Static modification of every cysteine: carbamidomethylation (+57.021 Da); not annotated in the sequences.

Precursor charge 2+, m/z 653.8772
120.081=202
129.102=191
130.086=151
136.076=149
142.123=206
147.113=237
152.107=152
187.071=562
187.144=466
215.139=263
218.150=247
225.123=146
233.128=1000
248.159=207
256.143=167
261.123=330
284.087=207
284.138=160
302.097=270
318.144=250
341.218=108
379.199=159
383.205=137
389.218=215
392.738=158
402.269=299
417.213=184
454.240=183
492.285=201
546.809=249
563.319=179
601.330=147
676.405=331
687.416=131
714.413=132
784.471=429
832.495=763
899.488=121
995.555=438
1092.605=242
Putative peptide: LTPYGVLALMTK
Confidence in the match: confident
Alternative assignments: none
PTMs: none
Chemical formula: C61H103N13O16S
Theoretical neutral mass: 1305.7366 Da
Precursor error: +2.4 ppm
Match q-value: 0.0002
Observed mass: 1305.740 Da
Order not fixed by the main ion series: L1-T2, G5-V6
Annotation: 832.495 y8, 187.144 a2, 995.555 y9, 676.405 y6, 215.139 b2, 318.144 PYG internal, 546.809 y10^2+, 1092.605 y10, 147.113 y1, 248.159 y2, 492.285 y4, 129.102 y1-18, 417.213 PYGV internal, 563.319 y5, 379.199 y3, 130.086 y1-17, 136.076 immonium Y, 601.330 PYGVLA internal, 341.218 GVLA internal

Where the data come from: Digestion: trypsin. Instrument = Q Exactive; fragmentation = HCD.